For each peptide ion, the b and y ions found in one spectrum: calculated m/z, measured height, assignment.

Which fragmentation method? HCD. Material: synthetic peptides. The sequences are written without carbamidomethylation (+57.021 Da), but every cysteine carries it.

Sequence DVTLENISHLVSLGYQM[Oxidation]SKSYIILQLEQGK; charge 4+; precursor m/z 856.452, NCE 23
<pre>
147.113 18% = y(1)+
204.134 26% = y(2)+
215.103 48% = b(2)+
231.121 9% = y(4)++
316.150 28% = b(3)+
332.193 20% = y(3)+
351.693 10% = y(6)++
408.235 24% = y(7)++
429.234 8% = b(4)+
461.235 50% = y(4)+
464.777 17% = y(8)++
505.251 11% = b(9)++
521.319 9% = y(9)++
558.277 10% = b(5)+
561.793 18% = b(10)++
574.320 70% = y(5)+
611.327 24% = b(11)++
654.843 18% = b(12)++
702.378 100% = y(6)+
711.361 20% = b(19)+++
739.896 14% = b(14)++
785.404 25% = b(7)+
815.462 83% = y(7)+
821.428 15% = b(15)++
827.448 16% = y(14)++
832.421 30% = b(22)+++
870.116 15% = b(23)+++
907.810 12% = b(24)+++
928.546 57% = y(8)+
950.497 13% = b(25)+++
973.009 18% = y(16)++
998.858 20% = y(26)+++
1001.519 48% = y(17)++
1036.553 43% = y(27)+++
1070.236 80% = y(28)+++
1101.577 69% = y(19)++
1110.054 16% = b(20)++
1191.586 47% = b(21)++
1248.128 36% = b(22)++
1304.670 21% = b(23)++
</pre>

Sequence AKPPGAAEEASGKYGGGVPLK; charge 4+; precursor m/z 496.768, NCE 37
<pre>
147.113 32% = y(1)+
179.128 1% = y(3)++
200.139 21% = b(2)+
260.197 13% = y(2)+
354.870 1% = y(11)+++
357.250 100% = y(3)+
451.266 8% = b(5)+
456.318 2% = y(4)+
459.774 5% = y(9)++
488.285 10% = y(10)++
513.340 2% = y(5)+
522.303 21% = b(6)+
531.801 24% = y(11)++
543.274 2% = b(18)+++
563.293 7% = y(18)+++
567.319 21% = y(12)++
570.361 5% = y(6)+
593.341 15% = b(7)+
595.644 4% = y(19)+++
627.382 35% = y(7)+
631.841 8% = y(13)++
679.341 6% = b(14)++
696.362 2% = y(14)++
722.383 9% = b(8)+
790.446 35% = y(8)+
844.436 3% = y(18)++
851.426 4% = b(9)+
918.541 2% = y(9)+
975.562 5% = y(10)+
1062.594 4% = y(11)+
1133.631 2% = y(12)+
</pre>

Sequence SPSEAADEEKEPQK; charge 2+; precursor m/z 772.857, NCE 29
<pre>
147.113 12% = y(1)+
185.092 29% = b(2)+
272.124 13% = b(3)+
275.171 6% = y(2)+
372.224 100% = y(3)+
401.167 31% = b(4)+
472.204 31% = b(5)+
501.267 18% = y(4)+
537.259 2% = y(9)++
543.241 16% = b(6)+
572.778 10% = y(10)++
629.362 20% = y(5)+
637.299 16% = y(11)++
658.268 21% = b(7)+
680.815 35% = y(12)++
699.805 7% = b(13)++
729.341 49% = y(13)++
758.404 14% = y(6)+
787.310 9% = b(8)+
887.447 26% = y(7)+
916.353 11% = b(9)+
1002.474 51% = y(8)+
1044.448 9% = b(10)+
1073.511 67% = y(9)+
1144.548 53% = y(10)+
1173.491 57% = b(11)+
1273.591 15% = y(11)+
1360.623 32% = y(12)+
1398.602 8% = b(13)+
</pre>

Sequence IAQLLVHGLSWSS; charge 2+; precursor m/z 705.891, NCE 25
<pre>
106.050 10% = y(1)+
185.128 31% = b(2)+
193.082 100% = y(2)+
313.187 81% = b(3)+
379.161 29% = y(3)+
416.756 1% = b(8)++
426.271 36% = b(4)+
466.193 19% = y(4)+
473.298 6% = b(9)++
516.814 16% = b(10)++
539.355 21% = b(5)+
609.853 14% = b(11)++
613.830 20% = y(11)++
636.299 4% = y(6)+
638.424 11% = b(6)+
649.349 5% = y(12)++
653.369 23% = b(12)++
773.358 31% = y(7)+
775.482 16% = b(7)+
832.504 15% = b(8)+
872.426 38% = y(8)+
945.588 87% = b(9)+
985.510 48% = y(9)+
1032.620 83% = b(10)+
1098.594 45% = y(10)+
1218.699 28% = b(11)+
1226.653 16% = y(11)+
1297.690 14% = y(12)+
1305.731 3% = b(12)+
</pre>

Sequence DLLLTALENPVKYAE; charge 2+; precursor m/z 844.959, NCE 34
<pre>
148.060 25% = y(1)+
219.098 28% = y(2)+
229.118 86% = b(2)+
342.202 100% = b(3)+
382.161 8% = y(3)+
455.286 20% = b(4)+
510.256 27% = y(4)+
556.334 13% = b(5)+
627.371 17% = b(6)+
654.382 1% = b(12)++
674.361 1% = y(12)++
706.377 22% = y(6)+
740.455 11% = b(7)+
820.420 9% = y(7)+
869.498 8% = b(8)+
949.463 6% = y(8)+
983.541 9% = b(9)+
1062.547 8% = y(9)+
1080.594 2% = b(10)+
1133.584 8% = y(10)+
1179.662 5% = b(11)+
1234.631 11% = y(11)+
1307.757 1% = b(12)+
1347.715 4% = y(12)+
1470.820 2% = b(13)+
</pre>

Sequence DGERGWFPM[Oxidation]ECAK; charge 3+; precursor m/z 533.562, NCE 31
<pre>
147.113 4% = y(1)+
173.056 1% = b(2)+
218.150 2% = y(2)+
351.154 9% = b(6)++
376.159 98% = y(6)++
378.181 9% = y(3)+
424.688 6% = b(7)++
449.694 5% = y(7)++
458.199 3% = b(4)+
473.214 2% = b(8)++
507.223 15% = y(4)+
515.221 6% = b(5)+
654.259 20% = y(5)+
701.300 66% = b(6)+
713.816 1% = y(11)++
742.326 1% = y(12)++
751.311 100% = y(6)+
848.369 48% = b(7)+
898.380 4% = y(7)+
</pre>

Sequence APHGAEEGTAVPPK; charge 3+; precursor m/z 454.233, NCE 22
<pre>
147.113 6% = y(1)+
171.113 4% = y(3)++
220.647 6% = y(4)++
244.166 11% = y(2)+
306.689 5% = y(6)++
341.218 100% = y(3)+
346.654 8% = b(7)++
425.688 6% = b(9)++
434.215 5% = b(5)+
440.287 28% = y(4)+
461.207 4% = b(10)++
511.324 24% = y(5)+
563.257 11% = b(6)+
612.372 7% = y(6)+
669.393 10% = y(7)+
692.300 9% = b(7)+
749.321 9% = b(8)+
850.369 5% = b(9)+
921.406 15% = b(10)+
</pre>

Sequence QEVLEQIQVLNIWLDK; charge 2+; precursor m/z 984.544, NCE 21
<pre>
147.113 9% = y(1)+
258.108 18% = b(2)+
262.140 23% = y(2)+
357.177 37% = b(3)+
375.224 33% = y(3)+
470.261 20% = b(4)+
561.303 93% = y(4)+
599.304 30% = b(5)+
674.387 20% = y(5)+
727.362 23% = b(6)+
788.430 73% = y(6)+
840.446 51% = b(7)+
855.993 9% = y(14)++
901.514 64% = y(7)+
968.505 24% = b(8)+
1000.583 50% = y(8)+
1067.573 30% = b(9)+
1128.641 100% = y(9)+
1180.657 30% = b(10)+
1241.725 49% = y(10)+
1294.700 9% = b(11)+
1369.784 33% = y(11)+
1407.784 31% = b(12)+
1498.826 22% = y(12)+
</pre>

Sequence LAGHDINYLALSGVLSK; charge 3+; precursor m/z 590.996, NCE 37
<pre>
147.113 18% = y(1)+
185.128 18% = b(2)+
234.145 63% = y(2)+
242.150 1% = b(3)+
247.622 1% = b(5)++
304.164 1% = b(6)++
347.229 65% = y(3)+
352.221 2% = y(7)++
361.185 8% = b(7)++
379.209 10% = b(4)+
442.717 12% = b(8)++
446.297 11% = y(4)+
494.236 40% = b(5)+
499.259 2% = b(9)++
503.319 38% = y(5)+
534.777 1% = b(10)++
590.351 100% = y(6)+
607.320 28% = b(6)+
703.435 52% = y(7)+
721.363 79% = b(7)+
774.472 86% = y(8)+
884.426 86% = b(8)+
887.556 9% = y(9)+
997.510 9% = b(9)+
1068.547 12% = b(10)+
</pre>

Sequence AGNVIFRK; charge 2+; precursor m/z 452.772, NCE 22
<pre>
129.066 5% = b(2)+
147.113 7% = y(1)+
243.109 36% = b(3)+
303.214 6% = y(2)+
331.721 3% = y(5)++
342.177 33% = b(4)+
379.719 2% = b(7)++
388.742 41% = y(6)++
417.253 37% = y(7)++
450.282 45% = y(3)+
455.261 8% = b(5)+
563.366 100% = y(4)+
602.330 1% = b(6)+
662.435 24% = y(5)+
758.431 8% = b(7)+
833.499 2% = y(7)+
</pre>

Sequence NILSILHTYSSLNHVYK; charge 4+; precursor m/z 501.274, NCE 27
<pre>
147.113 16% = y(1)+
228.134 36% = b(2)+
273.655 8% = y(4)++
310.176 14% = y(2)+
330.677 6% = y(5)++
430.735 8% = y(7)++
450.226 7% = y(11)+++
474.251 8% = y(8)++
487.921 22% = y(12)+++
525.616 14% = y(13)+++
546.303 5% = y(4)+
554.626 88% = y(14)+++
592.321 100% = y(15)+++
606.306 17% = y(10)++
660.346 18% = y(5)+
674.836 30% = y(11)++
731.378 30% = y(12)++
787.920 23% = y(13)++
831.436 63% = y(14)++
860.462 7% = y(7)+
947.495 12% = y(8)+
1110.558 10% = y(9)+
</pre>

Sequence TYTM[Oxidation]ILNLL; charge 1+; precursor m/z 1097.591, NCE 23
<pre>
472.313 2% = y(4)+
513.201 11% = b(4)+
585.397 3% = y(5)+
626.285 32% = b(5)+
732.432 4% = y(6)+
739.370 32% = b(6)+
833.480 6% = y(7)+
853.412 27% = b(7)+
966.496 100% = b(8)+
</pre>

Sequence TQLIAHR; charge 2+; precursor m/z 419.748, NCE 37
<pre>
175.119 100% = y(1)+
230.114 29% = b(2)+
312.178 8% = y(2)+
383.215 31% = y(3)+
496.299 21% = y(4)+
609.383 30% = y(5)+
</pre>

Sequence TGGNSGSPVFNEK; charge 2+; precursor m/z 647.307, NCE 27
<pre>
147.113 34% = y(1)+
159.076 25% = b(2)+
216.098 25% = b(3)+
276.155 11% = y(2)+
330.141 27% = b(4)+
390.198 28% = y(3)+
417.173 20% = b(5)+
537.267 42% = y(4)+
568.273 6% = y(11)++
733.388 100% = y(6)+
820.420 29% = y(7)+
877.441 60% = y(8)+
964.473 40% = y(9)+
1078.516 8% = y(10)+
1135.538 11% = y(11)+
</pre>